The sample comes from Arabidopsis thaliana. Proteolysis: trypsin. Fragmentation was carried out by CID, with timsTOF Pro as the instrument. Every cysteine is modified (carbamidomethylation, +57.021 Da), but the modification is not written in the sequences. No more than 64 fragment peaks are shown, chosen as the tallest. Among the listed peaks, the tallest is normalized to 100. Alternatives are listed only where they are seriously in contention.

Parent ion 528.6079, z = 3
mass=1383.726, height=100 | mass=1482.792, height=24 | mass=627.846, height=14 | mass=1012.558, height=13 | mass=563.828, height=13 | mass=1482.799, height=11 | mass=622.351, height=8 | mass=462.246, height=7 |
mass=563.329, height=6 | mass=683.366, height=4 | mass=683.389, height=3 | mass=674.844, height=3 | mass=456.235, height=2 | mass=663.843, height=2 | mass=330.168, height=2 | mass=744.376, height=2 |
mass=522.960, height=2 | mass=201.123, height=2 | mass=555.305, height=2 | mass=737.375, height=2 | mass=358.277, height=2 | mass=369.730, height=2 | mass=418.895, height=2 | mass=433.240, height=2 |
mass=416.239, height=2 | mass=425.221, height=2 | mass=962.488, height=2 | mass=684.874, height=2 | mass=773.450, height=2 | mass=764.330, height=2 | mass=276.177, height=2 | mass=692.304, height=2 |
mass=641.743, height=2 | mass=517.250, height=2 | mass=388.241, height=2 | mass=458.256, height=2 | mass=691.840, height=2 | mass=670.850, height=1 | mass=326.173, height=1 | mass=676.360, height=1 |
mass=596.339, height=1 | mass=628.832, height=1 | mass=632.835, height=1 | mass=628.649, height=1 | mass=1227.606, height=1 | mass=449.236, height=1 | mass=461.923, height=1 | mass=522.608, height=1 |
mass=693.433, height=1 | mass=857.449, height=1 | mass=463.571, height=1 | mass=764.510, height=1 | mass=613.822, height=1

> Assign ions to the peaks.
  388.241 y3 +GRR
  622.351 y5 +FS
  737.375 y6 +D
  433.240 y7^2+ +K
  1012.558 y8 +F
  627.846 y10^2+ +EI
  418.895 y10^3+
  1383.726 y11 +E
  1482.792 y12 +V
  201.123 b2 +TV
  330.168 b3 +E
  962.488 b8
  458.256 y4-NH3
  683.366 y11-H2O^2+
  522.608 parent-H2O^3+

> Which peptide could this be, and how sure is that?
TVEEIFKDFSGRR
Reliability: confident